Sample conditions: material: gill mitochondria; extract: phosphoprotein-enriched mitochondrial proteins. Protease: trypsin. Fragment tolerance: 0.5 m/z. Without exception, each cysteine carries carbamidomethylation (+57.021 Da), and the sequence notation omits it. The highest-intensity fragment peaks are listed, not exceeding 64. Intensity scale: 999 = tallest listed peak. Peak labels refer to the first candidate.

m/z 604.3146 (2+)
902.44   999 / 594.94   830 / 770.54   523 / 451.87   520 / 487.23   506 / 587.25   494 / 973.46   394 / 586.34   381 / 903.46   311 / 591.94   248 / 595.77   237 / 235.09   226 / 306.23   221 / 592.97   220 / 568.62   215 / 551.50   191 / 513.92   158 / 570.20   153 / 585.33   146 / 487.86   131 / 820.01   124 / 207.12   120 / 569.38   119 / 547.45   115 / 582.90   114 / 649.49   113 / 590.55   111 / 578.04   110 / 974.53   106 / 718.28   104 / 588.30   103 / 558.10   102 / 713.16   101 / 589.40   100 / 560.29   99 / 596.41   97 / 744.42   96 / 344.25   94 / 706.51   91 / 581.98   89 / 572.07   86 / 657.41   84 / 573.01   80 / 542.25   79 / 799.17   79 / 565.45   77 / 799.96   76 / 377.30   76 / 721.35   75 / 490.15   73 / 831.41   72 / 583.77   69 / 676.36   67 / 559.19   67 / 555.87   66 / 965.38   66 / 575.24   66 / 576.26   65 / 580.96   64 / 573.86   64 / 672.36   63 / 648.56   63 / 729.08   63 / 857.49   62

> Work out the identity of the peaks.
377.30: y3 | 490.15: y4 | 676.36: y6 | 902.44: y8 | 451.87: y8²⁺ | 973.46: y9 | 487.23: y9²⁺ | 235.09: b2 | 306.23: b3 | 718.28: b7 | 831.41: b8 | 207.12: a2 | 594.94: precursor-H2O²⁺ | 903.46: y8 M+1 | 974.53: y9 M+1

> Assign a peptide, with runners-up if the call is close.
AYAPESVLTEK
Confidence in the match: confident
Alternatives: none

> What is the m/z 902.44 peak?
At m/z 902.44: y8, corresponding to the last 8 residues (PESVLTEK), charge 1+.

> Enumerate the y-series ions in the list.
y3, y4, y6, y8 and y9.

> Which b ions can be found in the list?
b2, b3, b7 and b8.

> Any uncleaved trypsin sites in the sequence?
Missed cleavages: none.